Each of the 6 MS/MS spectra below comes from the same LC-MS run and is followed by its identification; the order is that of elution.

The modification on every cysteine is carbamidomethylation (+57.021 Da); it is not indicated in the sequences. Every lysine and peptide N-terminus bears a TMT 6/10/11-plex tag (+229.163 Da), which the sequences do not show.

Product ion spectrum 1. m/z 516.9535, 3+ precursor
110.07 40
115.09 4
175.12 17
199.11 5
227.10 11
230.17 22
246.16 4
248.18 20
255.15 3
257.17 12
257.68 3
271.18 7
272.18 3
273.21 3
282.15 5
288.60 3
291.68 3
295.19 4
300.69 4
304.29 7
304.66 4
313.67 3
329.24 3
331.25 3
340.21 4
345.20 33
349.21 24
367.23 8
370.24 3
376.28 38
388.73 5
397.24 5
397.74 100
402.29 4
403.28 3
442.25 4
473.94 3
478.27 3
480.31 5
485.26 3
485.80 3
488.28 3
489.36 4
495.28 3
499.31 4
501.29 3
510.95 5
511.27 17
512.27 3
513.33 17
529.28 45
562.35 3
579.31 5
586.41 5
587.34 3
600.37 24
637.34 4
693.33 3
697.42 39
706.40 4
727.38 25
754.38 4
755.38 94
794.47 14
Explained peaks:
* 376.28 = y_1 +K
* 513.33 = y_2 +H
* 257.17 = y_2^2
* 600.37 = y_3 +S
* 300.69 = y_3^2
* 697.42 = y_4 +P
* 349.21 = y_4^2
* 794.47 = y_5 +P
* 397.74 = y_5^2
* 345.20 = b_1 +D
* 442.25 = b_2 +P
* 529.28 = b_3 +S
* 755.38 = b_5 +PE
* 291.68 = y_3-18^2
* 340.21 = y_4-18^2
* 388.73 = y_5-18^2
* 501.29 = a_3
* 727.38 = a_5
* 510.95 = precursor-18^3
* 511.27 = precursor-17^3
* 199.11 = int PE-28
* 227.10 = int PE
* 282.15 = int PSP
* 110.07 = immonium H
* 230.17 = tag ion
ID: DPSPEPPSHK
Certainty: 99%

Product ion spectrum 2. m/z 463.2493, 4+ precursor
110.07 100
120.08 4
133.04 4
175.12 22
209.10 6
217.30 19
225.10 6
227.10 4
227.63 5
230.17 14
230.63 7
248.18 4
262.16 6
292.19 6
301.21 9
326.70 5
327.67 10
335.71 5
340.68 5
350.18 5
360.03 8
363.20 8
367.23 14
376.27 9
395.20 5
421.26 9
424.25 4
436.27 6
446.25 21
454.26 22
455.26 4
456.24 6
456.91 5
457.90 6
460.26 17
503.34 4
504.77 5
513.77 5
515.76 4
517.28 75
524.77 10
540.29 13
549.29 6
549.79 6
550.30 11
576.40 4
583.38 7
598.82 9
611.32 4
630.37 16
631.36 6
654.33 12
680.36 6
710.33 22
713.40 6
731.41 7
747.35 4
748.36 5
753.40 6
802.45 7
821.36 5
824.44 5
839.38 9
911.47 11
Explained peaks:
* 175.12 = y_1 +R
* 363.20 = y_3 +TS
* 460.26 = y_4 +P
* 230.63 = y_4^2
* 654.33 = y_6 +HG
* 327.67 = y_6^2
* 753.40 = y_7 +V
* 824.44 = y_8 +A
* 911.47 = y_9 +S
* 456.24 = y_9^2
* 524.77 = y_10^2 +H
* 350.18 = y_10^3
* 446.25 = b_2 +TD
* 517.28 = b_3 +A
* 630.37 = b_4 +L
* 731.41 = b_5 +T
* 802.45 = b_6 +A
* 513.77 = b_8^2 +HS
* 549.29 = b_9^2 +A
* 598.82 = b_10^2 +V
* 515.76 = y_10-18^2
* 713.40 = b_5-18
* 504.77 = b_8-18^2
* 540.29 = b_9-18^2
* 209.10 = int AH
* 225.10 = int HS
* 395.20 = int HSAV
* 110.07 = immonium H
* 230.17 = tag ion
* 549.79 = b_9^2+i
ID: TDALTAHSAVHGPTSR
Certainty: 99%

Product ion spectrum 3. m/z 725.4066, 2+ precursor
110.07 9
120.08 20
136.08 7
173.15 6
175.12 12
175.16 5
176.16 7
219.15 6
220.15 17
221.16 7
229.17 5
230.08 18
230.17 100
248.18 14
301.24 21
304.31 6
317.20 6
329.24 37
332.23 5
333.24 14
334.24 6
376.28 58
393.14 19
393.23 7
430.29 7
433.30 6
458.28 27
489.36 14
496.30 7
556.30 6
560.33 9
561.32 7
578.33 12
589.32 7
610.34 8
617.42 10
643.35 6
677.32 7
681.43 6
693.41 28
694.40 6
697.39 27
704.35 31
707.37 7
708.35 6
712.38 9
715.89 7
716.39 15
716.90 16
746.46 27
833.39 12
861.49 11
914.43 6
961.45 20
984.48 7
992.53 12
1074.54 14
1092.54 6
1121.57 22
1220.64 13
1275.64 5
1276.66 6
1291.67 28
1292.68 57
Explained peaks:
* 376.28 = y_1 +K
* 489.36 = y_2 +I
* 617.42 = y_3 +Q
* 746.46 = y_4 +E
* 861.49 = y_5 +D
* 992.53 = y_6 +M
* 1121.57 = y_7 +E
* 329.24 = b_1 +V
* 458.28 = b_2 +E
* 589.32 = b_3 +M
* 704.35 = b_4 +D
* 833.39 = b_5 +E
* 961.45 = b_6 +Q
* 1074.54 = b_7 +I
* 301.24 = a_1
* 430.29 = a_2
* 230.17 = tag ion
ID: VEMDEQIK
Certainty: 99%

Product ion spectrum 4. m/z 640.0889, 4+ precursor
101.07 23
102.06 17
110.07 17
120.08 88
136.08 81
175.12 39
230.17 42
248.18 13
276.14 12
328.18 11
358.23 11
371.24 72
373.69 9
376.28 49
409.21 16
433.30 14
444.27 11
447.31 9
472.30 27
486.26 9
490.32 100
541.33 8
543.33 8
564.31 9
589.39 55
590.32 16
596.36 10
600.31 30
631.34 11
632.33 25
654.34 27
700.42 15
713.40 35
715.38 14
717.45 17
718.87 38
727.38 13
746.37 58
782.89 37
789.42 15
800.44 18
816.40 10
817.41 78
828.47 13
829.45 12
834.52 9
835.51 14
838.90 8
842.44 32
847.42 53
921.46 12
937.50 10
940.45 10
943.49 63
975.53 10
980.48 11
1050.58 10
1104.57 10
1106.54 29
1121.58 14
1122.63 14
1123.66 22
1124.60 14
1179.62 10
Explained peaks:
* 376.28 = y_1 +K
* 490.32 = y_2 +N
* 589.39 = y_3 +V
* 717.45 = y_4 +Q
* 943.49 = y_13^2
* 543.33 = b_3 +AEL
* 800.44 = b_5 +EQ
* 937.50 = b_6 +H
* 1050.58 = b_7 +L
* 1179.62 = b_8 +E
* 590.32 = b_8^2
* 654.34 = b_9^2 +Q
* 718.87 = b_10^2 +E
* 782.89 = b_11^2 +Q
* 847.42 = b_12^2 +E
* 700.42 = y_4-17
* 838.90 = b_12-17^2
* 276.14 = int FQ
* 101.07 = immonium Q
* 102.06 = immonium E
* 110.07 = immonium H
* 120.08 = immonium F
* 230.17 = tag ion
ID: AELEQHLEQEQEFQVNK
Certainty: 99%

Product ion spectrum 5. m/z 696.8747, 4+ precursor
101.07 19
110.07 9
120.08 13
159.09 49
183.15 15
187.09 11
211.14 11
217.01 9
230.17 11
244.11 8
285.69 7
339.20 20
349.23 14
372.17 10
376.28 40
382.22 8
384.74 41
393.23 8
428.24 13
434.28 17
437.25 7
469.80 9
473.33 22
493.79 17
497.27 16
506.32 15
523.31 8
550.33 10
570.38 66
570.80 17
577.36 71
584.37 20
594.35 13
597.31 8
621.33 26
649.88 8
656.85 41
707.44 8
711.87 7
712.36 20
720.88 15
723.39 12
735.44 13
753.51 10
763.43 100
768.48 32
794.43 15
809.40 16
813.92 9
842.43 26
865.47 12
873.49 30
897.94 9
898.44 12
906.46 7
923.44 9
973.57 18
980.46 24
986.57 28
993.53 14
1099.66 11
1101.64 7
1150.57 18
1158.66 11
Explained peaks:
* 376.28 = y_1 +K
* 473.33 = y_2 +P
* 570.38 = y_3 +P
* 285.69 = y_3^2
* 707.44 = y_4 +H
* 993.53 = y_8
* 497.27 = y_8^2
* 570.80 = y_9^2 +F
* 621.33 = y_10^2 +T
* 656.85 = y_11^2 +A
* 720.88 = y_12^2 +Q
* 813.92 = y_13^2 +W
* 842.43 = y_14^2 +G
* 906.46 = y_15^2 +Q
* 393.23 = b_1 +Y
* 506.32 = b_2 +I
* 577.36 = b_3 +A
* 763.43 = b_4 +W
* 973.57 = b_6 +PL
* 1101.64 = b_7 +Q
* 1158.66 = b_8 +G
* 711.87 = y_12-18^2
* 712.36 = y_12-17^2
* 897.94 = y_15-17^2
* 735.44 = a_4
* 183.15 = int PL-28
* 211.14 = int PL
* 339.20 = int PLQ
* 372.17 = int QGW
* 101.07 = immonium Q
* 110.07 = immonium H
* 120.08 = immonium F
* 159.09 = immonium W
* 230.17 = tag ion
* 898.44 = y_15-17^2+i
ID: YIAWPLQGWQATFGGGDHPPK
Certainty: 99%

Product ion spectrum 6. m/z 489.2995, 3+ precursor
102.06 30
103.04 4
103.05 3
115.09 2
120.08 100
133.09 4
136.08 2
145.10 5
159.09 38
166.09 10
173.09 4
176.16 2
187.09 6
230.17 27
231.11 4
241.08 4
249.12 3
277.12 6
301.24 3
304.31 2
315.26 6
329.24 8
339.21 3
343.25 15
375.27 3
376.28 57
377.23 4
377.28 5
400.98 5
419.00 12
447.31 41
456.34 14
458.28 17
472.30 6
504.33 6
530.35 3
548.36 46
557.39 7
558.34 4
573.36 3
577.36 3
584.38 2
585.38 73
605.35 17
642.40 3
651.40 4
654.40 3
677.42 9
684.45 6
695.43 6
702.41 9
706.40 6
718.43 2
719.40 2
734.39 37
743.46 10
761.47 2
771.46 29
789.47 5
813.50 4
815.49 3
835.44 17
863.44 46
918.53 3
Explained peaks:
* 376.28 = y_1 +K
* 447.31 = y_2 +A
* 548.36 = y_3 +T
* 695.43 = y_4 +F
* 343.25 = b_1 +I
* 456.34 = b_2 +I
* 585.38 = b_3 +E
* 771.46 = b_4 +W
* 918.53 = b_5 +F
* 530.35 = y_3-18
* 677.42 = y_4-18
* 339.21 = y_4-18^2
* 315.26 = a_1
* 557.39 = a_3
* 743.46 = a_4
* 145.10 = int TA-28
* 173.09 = int TA
* 231.11 = int FT-18
* 249.12 = int FT
* 102.06 = immonium E
* 120.08 = immonium F
* 159.09 = immonium W
* 230.17 = tag ion
ID: IIEWFTAK
Certainty: 99%

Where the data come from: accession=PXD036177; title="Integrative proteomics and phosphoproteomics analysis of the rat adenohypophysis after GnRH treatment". Sample species: Rattus norvegicus. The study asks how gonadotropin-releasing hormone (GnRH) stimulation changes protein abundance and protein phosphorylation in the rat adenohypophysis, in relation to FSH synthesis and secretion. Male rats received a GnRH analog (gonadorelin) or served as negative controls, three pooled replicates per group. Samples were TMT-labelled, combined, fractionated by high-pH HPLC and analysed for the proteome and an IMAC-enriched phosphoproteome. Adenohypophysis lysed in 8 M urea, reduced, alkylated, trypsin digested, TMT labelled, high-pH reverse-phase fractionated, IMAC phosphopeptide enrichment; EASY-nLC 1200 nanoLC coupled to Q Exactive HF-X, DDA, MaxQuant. Sample details: material: adenohypophysis; multiplexed conditions: negative control and GnRH (gonadorelin) treated. Digested with trypsin. Precursor fragmentation: HCD.